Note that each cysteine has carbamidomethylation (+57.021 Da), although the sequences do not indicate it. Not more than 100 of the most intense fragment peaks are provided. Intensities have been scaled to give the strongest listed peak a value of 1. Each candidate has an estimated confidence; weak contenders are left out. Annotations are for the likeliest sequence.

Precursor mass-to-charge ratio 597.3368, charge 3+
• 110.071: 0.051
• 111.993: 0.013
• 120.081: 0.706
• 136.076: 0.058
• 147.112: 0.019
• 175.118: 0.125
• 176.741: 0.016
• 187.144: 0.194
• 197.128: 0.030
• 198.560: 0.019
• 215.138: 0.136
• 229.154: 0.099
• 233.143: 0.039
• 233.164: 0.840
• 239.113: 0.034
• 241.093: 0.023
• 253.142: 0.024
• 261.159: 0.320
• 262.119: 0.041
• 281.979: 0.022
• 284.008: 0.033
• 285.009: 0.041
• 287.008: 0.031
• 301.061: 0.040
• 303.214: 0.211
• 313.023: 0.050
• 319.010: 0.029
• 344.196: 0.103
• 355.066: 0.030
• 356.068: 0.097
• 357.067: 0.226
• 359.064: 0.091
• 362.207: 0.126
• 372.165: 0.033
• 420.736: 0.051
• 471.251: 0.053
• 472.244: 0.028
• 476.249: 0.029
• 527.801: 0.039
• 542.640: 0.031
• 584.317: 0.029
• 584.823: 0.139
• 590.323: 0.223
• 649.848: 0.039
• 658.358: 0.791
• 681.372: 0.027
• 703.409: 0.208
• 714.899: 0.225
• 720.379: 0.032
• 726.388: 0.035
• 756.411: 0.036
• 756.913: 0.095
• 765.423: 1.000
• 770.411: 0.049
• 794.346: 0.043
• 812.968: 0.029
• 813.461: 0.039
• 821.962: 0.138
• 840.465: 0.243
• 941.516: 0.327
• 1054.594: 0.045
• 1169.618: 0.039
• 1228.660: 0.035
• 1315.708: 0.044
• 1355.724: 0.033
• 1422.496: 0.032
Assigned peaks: y1 +R at 175.118, y2 +K at 303.214, y5 +SAE at 590.323, y6 +I at 703.409, y7 +H at 840.465, y7^2 at 420.736, y8 +T at 941.516, y9 +L at 1054.594, y9^2 at 527.801, y10^2 +N at 584.823, y11 +F at 1315.708, y11^2 at 658.358, y12^2 +I at 714.899, y13^2 +T at 765.423, y14^2 +L at 821.962, b2 +FL at 261.159, b3 +T at 362.207, y11-NH3^2 at 649.848, y13-H2O^2 at 756.411, y13-NH3^2 at 756.913, b3-H2O at 344.196, a2 at 233.164, LT-CO internal at 187.144, LT-H2O internal at 197.128, LT internal at 215.138, TH internal at 239.113, FN internal at 262.119, TIFN internal at 476.249, Imm-H at 110.071, Imm-F at 120.081
ID: FLTIFNLTHISAEKR
Confidence: high
Modifications: none; Molecular formula: C83H132N22O22; Calculated mass: 1788.9887 Da; Bond coverage: 12 of 14; Protein: Genetic suppressor element 1 (GSE1, Q14687); Protein positions: 866-880; Species: Homo sapiens; Precursor neutral mass: 1788.989 Da; Order not shown by the fragments: S11-E13

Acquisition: Sample organism: Homo sapiens. The digestion used trypsin. Ions fragmented via HCD.